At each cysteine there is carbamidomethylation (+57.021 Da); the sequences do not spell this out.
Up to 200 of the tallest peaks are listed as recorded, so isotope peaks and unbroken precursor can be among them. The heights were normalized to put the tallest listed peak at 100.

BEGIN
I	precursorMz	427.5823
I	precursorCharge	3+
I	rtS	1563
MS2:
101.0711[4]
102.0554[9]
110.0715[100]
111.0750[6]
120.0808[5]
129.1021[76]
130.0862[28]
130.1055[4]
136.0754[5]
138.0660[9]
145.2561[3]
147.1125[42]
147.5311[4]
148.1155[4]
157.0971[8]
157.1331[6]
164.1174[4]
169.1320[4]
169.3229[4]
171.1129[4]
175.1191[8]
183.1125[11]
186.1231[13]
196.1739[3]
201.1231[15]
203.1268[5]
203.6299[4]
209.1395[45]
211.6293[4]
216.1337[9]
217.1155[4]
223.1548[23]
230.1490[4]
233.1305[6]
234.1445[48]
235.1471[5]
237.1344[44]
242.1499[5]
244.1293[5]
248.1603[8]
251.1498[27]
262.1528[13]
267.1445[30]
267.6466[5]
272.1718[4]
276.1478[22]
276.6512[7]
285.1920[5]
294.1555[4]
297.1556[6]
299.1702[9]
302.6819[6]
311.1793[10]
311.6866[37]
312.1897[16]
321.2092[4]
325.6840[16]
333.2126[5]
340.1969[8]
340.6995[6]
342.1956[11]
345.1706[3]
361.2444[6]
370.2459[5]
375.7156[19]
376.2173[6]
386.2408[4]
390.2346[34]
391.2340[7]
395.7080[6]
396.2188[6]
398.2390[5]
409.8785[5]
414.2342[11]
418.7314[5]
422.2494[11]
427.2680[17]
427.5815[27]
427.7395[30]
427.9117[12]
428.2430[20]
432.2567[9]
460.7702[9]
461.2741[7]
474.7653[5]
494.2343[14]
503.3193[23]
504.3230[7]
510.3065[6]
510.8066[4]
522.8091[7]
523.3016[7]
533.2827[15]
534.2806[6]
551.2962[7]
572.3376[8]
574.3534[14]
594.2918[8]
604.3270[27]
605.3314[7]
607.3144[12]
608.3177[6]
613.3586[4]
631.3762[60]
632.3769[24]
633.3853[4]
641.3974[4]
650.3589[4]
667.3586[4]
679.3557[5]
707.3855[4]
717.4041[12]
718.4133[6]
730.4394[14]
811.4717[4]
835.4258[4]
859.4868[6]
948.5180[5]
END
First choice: HVGKEVGALGVSK
Conf.: very strong
Other possibilities: none found
Modifications: none
Molecular formula: C56H97N17O17
Explained intensity: 61%
Bond coverage: 12 of 12
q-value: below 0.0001
Source protein: Choline dehydrogenase (BATR1942_13340, A0ABM5M0C2)
Organism: Bacillus atrophaeus
Observed mass: 1279.725 Da
Order not fixed by the main ion series: none
Ion assignments:
E immonium	102.06
H immonium	110.07
H immonium iso1	111.08
y1-H2O	129.10
y1-NH3	130.09
y1-H2O iso1	130.11
y1	147.11
y1 iso1	148.12
internal VG	157.10
internal LG	171.11
internal GK	186.12
a2	209.14
b4++	211.63
y2-H2O	216.13
y2-NH3	217.12
y2	234.14
y2 iso1	235.15
b2	237.13
internal GAL	242.15
internal GVS	244.13
b5-H2O++	267.14
b5-H2O++ iso1	267.65
b5++	276.15
b5++ iso1	276.65
internal VGK	285.19
b3	294.16
internal GALG	299.17
b6++	325.68
y3	333.21
y4	390.23
y4 iso1	391.23
internal VGKE	414.23
b4	422.25
precursor+++	427.58
precursor+++ iso1	427.91
b10++	474.77
y5	503.32
y5 iso1	504.32
y11++	522.81
a5	523.30
b5-H2O	533.28
b5	551.30
y12++	572.34
y6	574.35
y7-H2O	613.36
y7	631.38
y7 iso1	632.38
y7 iso2	633.39
b6	650.36
b7	707.39
y8	730.44
y9	859.49
b10	948.52
Further peaks fit a co-eluting peptide: HLGADLTK/2 at m/z 427.74, with y2 248.16, b2 251.15, y3 361.24, b5 494.23, y6 604.33, b6 607.31

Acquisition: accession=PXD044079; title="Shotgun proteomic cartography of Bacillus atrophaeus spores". Organism of origin: Bacillus atrophaeus ATCC 9372. Sample details: strain: ATCC 9372; material: spores; extract: SDS-PAGE single band, trypsin digest. For digestion, trypsin was used. Instrument | Q Exactive HF.